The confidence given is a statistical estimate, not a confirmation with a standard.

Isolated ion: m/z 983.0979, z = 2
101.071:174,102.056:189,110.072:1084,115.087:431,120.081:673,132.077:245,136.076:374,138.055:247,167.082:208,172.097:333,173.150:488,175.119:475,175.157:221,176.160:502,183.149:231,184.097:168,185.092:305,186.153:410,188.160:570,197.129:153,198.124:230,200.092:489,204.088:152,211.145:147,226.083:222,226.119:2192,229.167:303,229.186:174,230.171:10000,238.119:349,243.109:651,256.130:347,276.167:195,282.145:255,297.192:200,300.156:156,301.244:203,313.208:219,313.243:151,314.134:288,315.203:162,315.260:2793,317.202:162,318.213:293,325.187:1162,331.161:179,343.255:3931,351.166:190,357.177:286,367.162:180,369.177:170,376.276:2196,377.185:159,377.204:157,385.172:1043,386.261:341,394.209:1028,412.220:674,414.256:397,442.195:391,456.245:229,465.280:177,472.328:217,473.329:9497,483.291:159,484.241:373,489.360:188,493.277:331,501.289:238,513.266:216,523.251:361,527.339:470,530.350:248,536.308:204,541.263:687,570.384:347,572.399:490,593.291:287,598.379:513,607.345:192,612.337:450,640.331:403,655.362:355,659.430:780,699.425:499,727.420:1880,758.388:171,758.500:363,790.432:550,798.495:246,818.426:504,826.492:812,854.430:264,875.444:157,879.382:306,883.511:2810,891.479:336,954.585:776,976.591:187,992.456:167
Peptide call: [+229.1629]-LPSAEVGVPQVSVPK[+229.1629] (confidence 0.99)
Modifications: a TMT 6/10/11-plex tag on the N-terminus and a TMT 6/10/11-plex tag on K15; Molecular formula: C84[13C]8H155N19[15N]2O25; Precursor error: +5.1 ppm; Share of listed intensity explained: 64%; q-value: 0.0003; Source protein: Periaxin (Prx, O55103); Position in protein: 241-255; Protein's organism: Mus musculus; Measured neutral mass: 1964.181 Da
Annotation:
101.071	imm Q
102.056	imm E
230.171	cleaved tag
238.119	int PSA-H2O
256.130	int PSA
282.145	int AEV-H2O
300.156	int AEV
315.260	a1
325.187	int VPQ
343.255	b1
357.177	int AEVG
376.276	y1
385.172	int PSAE
412.220	int PQVS
473.329	y2
484.241	int PSAEV
527.339	b3
541.263	int PSAEVG
570.384	a4
572.399	y3
598.379	b4
659.430	y4
699.425	a5
727.420	b5
758.500	y5
798.495	a6
826.492	b6
883.511	b7

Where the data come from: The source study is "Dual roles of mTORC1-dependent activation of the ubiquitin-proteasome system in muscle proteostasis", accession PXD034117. The sample was prepared from Mus musculus. Sample details: material: skeletal muscle. Protein digestion was performed with trypsin. MS/MS acquired on Q Exactive HF.